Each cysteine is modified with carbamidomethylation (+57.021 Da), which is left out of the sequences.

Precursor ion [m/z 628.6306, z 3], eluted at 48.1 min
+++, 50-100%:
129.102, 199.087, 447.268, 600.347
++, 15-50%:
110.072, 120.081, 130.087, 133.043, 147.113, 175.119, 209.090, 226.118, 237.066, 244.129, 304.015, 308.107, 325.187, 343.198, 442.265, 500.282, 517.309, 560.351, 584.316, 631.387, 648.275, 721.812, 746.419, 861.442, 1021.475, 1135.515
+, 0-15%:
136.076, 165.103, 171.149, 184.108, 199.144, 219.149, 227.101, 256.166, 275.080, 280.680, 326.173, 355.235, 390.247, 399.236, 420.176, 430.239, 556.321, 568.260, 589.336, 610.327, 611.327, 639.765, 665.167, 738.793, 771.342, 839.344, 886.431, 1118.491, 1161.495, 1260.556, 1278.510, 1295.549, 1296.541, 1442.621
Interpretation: DKVVFCNCDDAIGSKR (99%)
Error: +1.8 ppm
Intensity explained: 56%
Bonds covered: 13 of 15
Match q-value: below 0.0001
Observed mass: 1882.870 Da
Ion assignments: 120.081 [imm. F], 133.043 [imm. C(cam)], 171.149 [internal VV-CO], 175.119 [y1], 199.144 [internal VV], 226.118 [b2-H2O], 227.101 [b2-NH3], 244.129 [b2], 275.080 [internal CN], 280.680 [y5^2], 308.107 [internal FC], 325.187 [b3-H2O], 326.173 [b3-NH3], 343.198 [b3], 390.247 [y3], 430.239 [y4-NH3], 442.265 [b4], 447.268 [y4], 560.351 [y5], 568.260 [y10^2], 589.336 [b5], 631.387 [y6], 639.765 [y11-NH3^2], 648.275 [y11^2], 721.812 [y12^2], 746.419 [y7], 771.342 [y13^2], 861.442 [y8], 1021.475 [y9], 1118.491 [y10-NH3], 1135.515 [y10], 1278.510 [y11-NH3], 1295.549 [y11], 1442.621 [y12]

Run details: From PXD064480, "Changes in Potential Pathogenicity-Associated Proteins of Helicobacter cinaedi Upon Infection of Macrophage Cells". The specimen is from Helicobacter cinaedi CCUG 18818 = ATCC BAA-847. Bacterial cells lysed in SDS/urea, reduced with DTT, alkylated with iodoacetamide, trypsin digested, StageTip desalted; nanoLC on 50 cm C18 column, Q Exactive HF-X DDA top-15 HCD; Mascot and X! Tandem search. Recorded for this sample: strain: ATCC BAA-847. Enzymatic digestion was performed using trypsin.